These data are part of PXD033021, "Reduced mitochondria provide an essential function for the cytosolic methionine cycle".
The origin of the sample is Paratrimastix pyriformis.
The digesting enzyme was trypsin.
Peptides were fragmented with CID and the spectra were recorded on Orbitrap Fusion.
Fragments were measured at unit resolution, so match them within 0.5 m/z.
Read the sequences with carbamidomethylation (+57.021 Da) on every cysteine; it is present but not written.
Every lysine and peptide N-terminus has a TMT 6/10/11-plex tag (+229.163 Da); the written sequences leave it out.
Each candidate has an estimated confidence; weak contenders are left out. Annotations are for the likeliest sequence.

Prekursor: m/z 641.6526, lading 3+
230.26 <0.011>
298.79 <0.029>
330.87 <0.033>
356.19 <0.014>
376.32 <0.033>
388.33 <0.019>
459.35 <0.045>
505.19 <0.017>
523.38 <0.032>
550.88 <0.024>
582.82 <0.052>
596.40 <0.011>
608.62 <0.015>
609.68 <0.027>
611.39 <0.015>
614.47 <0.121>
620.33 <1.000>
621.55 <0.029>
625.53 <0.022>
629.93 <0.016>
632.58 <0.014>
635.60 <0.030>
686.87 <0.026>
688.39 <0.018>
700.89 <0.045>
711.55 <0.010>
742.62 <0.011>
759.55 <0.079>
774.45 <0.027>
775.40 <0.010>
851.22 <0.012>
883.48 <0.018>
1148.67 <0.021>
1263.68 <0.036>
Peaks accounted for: 759.55 is b5; 582.82 is y7++; 700.89 is b10++; 1263.68 is b9; 330.87 is y3++; 376.32 is y1; 523.38 is y2; 774.45 is b11++; 1148.67 is b8; 688.39 is b4
Top hit: NWGTAPYEDHM(ox)K
Estimated probability: 99%
Modifications: oxidation on M11; Error: -2.0 ppm; Intensity explained: 20%; Protein: Dipeptidyl-peptidase 4 (PAPYR_119, A0ABQ8UZB7); Position in protein: 539-550; Residues whose order the peaks leave open: N1-T4, P6-E8